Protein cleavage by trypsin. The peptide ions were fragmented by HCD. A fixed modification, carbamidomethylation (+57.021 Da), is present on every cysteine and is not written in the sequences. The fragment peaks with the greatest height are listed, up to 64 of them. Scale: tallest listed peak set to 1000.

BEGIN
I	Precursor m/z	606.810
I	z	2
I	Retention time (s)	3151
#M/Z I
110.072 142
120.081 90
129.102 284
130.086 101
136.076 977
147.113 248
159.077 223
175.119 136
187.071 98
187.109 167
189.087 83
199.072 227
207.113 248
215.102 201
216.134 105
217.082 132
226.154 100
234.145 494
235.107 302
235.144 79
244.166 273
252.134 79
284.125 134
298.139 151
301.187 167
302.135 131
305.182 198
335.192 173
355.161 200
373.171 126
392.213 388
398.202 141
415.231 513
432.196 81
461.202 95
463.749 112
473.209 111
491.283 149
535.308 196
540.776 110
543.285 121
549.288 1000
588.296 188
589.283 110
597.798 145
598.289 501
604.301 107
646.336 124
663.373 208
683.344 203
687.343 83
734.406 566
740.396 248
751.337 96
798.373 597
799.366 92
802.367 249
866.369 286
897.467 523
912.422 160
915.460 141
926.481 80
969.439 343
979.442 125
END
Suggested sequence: ESVYAQSITSK, 99%
Mods: none | Share of listed intensity explained: 34% | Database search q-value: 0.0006 | Protein's organism: Candida albicans | Measured neutral mass: 1211.605 Da
What each peak is:
  129.102 y1-18
  130.086 y1-17
  136.076 immonium Y
  147.113 y1
  189.087 a2
  199.072 b2-18
  216.134 y2-18
  217.082 b2
  234.145 y2
  298.139 b3-18
  335.192 y3
  461.202 b4-18
  535.308 y5
  597.798 prec-18^2+
  646.336 y6-17
  663.373 y6
  734.406 y7
  897.467 y8